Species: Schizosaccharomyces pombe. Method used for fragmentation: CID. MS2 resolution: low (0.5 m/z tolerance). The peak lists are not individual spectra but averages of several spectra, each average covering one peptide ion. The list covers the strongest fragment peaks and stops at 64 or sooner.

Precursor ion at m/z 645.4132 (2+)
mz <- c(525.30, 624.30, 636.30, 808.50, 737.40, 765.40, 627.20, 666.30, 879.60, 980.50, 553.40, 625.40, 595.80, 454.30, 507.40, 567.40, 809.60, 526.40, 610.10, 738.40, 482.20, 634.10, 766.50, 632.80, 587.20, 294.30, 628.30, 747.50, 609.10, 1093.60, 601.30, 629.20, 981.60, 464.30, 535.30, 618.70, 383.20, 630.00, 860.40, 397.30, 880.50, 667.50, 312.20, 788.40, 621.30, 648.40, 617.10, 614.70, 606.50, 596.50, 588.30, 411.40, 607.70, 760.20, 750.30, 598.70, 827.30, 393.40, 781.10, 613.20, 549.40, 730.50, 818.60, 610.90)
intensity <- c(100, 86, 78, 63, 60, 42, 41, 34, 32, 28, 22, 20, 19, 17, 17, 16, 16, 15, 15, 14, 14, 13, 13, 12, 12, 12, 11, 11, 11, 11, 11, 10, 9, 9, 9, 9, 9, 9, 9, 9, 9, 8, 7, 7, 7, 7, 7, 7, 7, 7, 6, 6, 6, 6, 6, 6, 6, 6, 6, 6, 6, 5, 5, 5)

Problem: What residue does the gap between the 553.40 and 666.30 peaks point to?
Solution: Gap 112.90: leucine or isoleucine (L/I), residue mass 113.08.

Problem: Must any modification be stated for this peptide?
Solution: No, none to report.

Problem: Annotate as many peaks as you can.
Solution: y_5 (525.30), y_6 +V (624.30), y_7 +I (737.40), y_8 +A (808.50), y_9 +A (879.60), y_10 +T (980.50), y_11 +L (1093.60), y_12++ +P (595.80), b_5 (482.20), b_6 +A (553.40), b_7 +I (666.30), b_8 +V (765.40), b_5-H2O (464.30), b_6-H2O (535.30), b_7-H2O (648.40), a_4 (383.20), a_5 (454.30), precursor-H2O++ (636.30), y_5 iso1 (526.40), y_6 iso1 (625.40), y_7 iso1 (738.40), b_8 iso1 (766.50), y_8 iso1 (809.60), y_9 iso1 (880.50), y_10 iso1 (981.60)

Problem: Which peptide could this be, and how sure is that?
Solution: VPLTAAIVPPLAK
Reliability: confident

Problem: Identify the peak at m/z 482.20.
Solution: The signal at m/z 482.20 is annotated b_5: the first 5 residues (VPLTA), charge 1+.

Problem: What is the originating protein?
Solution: Uncharacterized protein C106.07c (SPBC106.07c, Q9URV4), residues 146 to 158.

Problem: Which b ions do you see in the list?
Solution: b5, b6, b7 and b8.

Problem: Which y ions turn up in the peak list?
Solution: y5, y6, y7, y8, y9, y10, y11 and y12.